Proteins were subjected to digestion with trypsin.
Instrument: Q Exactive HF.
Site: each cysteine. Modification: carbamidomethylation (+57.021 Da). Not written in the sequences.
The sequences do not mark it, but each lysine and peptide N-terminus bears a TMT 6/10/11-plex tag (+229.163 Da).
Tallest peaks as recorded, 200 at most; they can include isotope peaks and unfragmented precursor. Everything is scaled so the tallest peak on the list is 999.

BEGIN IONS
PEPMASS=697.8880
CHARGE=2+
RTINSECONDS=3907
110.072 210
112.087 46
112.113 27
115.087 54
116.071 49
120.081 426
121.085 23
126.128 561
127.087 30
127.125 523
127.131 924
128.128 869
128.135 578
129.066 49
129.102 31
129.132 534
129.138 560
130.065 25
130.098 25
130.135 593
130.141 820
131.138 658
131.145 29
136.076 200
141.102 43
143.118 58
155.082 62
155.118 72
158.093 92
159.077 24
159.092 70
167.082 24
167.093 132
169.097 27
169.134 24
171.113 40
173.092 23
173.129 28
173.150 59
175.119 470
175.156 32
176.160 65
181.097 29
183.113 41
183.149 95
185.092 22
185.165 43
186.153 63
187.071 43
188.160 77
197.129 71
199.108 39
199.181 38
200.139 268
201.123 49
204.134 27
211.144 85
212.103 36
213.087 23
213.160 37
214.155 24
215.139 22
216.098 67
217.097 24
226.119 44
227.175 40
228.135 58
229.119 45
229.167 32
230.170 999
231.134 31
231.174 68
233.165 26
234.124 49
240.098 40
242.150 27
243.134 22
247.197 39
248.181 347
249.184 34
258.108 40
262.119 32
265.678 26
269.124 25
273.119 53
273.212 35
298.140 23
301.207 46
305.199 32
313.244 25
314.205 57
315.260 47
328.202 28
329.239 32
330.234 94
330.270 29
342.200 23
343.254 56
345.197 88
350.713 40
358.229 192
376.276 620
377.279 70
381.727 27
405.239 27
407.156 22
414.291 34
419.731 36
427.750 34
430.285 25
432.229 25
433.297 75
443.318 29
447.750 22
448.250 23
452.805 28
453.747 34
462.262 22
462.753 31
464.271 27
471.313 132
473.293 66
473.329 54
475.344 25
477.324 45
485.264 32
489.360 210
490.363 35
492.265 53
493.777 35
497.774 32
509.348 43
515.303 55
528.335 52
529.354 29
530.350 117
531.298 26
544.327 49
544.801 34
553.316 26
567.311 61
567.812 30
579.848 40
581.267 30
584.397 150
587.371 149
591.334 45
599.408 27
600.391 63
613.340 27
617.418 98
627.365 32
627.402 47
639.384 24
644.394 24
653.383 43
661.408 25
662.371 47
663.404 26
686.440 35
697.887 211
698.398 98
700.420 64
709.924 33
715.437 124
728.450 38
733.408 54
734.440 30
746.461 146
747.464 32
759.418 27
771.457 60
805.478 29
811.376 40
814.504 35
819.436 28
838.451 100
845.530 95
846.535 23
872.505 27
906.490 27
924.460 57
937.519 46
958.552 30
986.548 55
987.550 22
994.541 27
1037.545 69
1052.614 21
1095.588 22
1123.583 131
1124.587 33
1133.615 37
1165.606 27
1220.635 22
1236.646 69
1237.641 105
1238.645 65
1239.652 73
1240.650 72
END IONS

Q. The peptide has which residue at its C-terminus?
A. It is arginine (R).

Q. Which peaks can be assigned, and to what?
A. y(1) 175.119, y(5) 581.267, y(7) 811.376, y(8) 924.460, y(9) 1037.545, b(1) 358.229, b(2) 471.313, b(3) 584.397, b(4) 715.437, b(5) 814.504, b(7) 958.552, y(1)-NH3 158.093, y(2)-NH3 273.119, a(1) 330.234, a(2) 443.318, precursor(2+) 697.887, SGFD internal 407.156, immonium R-NH3 112.087, immonium F 120.081, intact tag 230.170, reporter 126.128, reporter 127.125, reporter 127.131, reporter 128.128, reporter 128.135, reporter 129.132, reporter 129.138, reporter 130.135, reporter 130.141, reporter 131.138, reporter 131.145, immonium F+i 121.085, intact tag+i 231.174

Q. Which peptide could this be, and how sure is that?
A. QLLMVSGFDR
Reliability: 0.99

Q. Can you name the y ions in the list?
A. y1, y5, y7, y8 and y9.

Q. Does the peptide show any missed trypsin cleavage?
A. No, none.

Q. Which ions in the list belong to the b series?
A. b1, b2, b3, b4, b5 and b7.

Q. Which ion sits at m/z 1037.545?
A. The peak at m/z 1037.545 is y(9): the last 9 residues (LLMVSGFDR), charge 1+.